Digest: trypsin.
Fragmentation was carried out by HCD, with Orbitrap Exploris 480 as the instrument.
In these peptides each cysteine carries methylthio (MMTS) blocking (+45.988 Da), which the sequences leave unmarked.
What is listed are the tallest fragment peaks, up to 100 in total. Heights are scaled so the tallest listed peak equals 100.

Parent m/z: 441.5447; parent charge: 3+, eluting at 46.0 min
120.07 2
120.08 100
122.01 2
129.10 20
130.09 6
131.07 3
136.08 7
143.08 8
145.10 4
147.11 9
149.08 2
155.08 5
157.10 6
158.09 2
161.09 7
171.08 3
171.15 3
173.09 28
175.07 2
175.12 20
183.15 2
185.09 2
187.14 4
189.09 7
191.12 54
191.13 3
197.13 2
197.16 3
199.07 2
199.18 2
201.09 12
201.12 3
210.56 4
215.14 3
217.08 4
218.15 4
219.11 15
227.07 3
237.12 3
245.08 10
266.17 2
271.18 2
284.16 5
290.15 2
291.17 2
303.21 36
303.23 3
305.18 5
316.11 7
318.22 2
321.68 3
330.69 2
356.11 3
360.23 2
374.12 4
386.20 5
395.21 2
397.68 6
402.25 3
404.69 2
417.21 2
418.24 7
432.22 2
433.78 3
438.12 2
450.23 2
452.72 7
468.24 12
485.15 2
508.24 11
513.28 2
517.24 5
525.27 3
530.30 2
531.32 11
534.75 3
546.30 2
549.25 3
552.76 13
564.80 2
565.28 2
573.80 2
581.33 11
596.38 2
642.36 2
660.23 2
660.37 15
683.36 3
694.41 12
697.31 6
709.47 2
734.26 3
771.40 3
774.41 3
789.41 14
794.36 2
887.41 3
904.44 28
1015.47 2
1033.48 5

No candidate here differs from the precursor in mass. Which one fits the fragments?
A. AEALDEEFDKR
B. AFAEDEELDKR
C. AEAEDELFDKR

B

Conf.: 99%
Peak identities:
120.08	F immonium
158.09	y1-17
173.09	int AE-28
175.12	y1
191.12	a2
201.09	int AE
217.08	int ED-28
219.11	b2
227.07	int ED-18
245.08	int ED
266.17	y4^2
290.15	b3
303.21	y2
316.11	int AED
321.68	y5-18^2
330.69	y5^2
356.11	int EDE-18
374.12	int EDE
386.20	y6-18^2
395.21	y6^2
418.24	y3
452.72	y7^2
508.24	y8-18^2
517.24	y8^2
531.32	y4
552.76	y9^2
642.36	y5-18
660.37	y5
771.40	y6-18
789.41	y6
887.41	y7-17
904.44	y7
1015.47	y8-18
1033.48	y8